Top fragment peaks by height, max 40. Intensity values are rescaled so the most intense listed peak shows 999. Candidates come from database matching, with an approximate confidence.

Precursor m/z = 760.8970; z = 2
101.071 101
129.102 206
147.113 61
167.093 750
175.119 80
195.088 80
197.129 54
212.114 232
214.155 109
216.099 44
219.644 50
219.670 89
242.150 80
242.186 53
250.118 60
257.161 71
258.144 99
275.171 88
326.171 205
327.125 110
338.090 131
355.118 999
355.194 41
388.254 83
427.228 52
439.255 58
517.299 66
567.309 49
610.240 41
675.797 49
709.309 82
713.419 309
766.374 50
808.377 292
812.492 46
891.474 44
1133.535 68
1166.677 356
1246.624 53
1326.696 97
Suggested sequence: H[+57.0215]C[+57.0215]PSAVVPVELQK
Posterior probability: 0.75
Also possible: [+57.0215]-HC[+57.0215]PSAVVPVELQK - 0.15
Taxon: Homo sapiens
Observed mass: 1519.779 Da
Annotated peaks for the first candidate:
imm. Q: 101.071
y1-H2O: 129.102
y1: 147.113
a1: 167.093
internal-VP: 197.129
internal-LQ-CO: 214.155
internal-LQ: 242.150
y2-H2O: 257.161
y2-NH3: 258.144
y2: 275.171
internal-PVE: 326.171
a2: 327.125
b2: 355.118
y3: 388.254
internal-PVEL: 439.255
y4: 517.299
internal-PVELQ: 567.309
b5: 610.240
b6: 709.309
y6: 713.419
b7: 808.377
y7: 812.492
b10: 1133.535
y11: 1166.677
b11: 1246.624

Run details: Species of origin: Homo sapiens. For digestion, trypsin was used. Acquisition details: instrument Q Exactive HF, fragmentation HCD.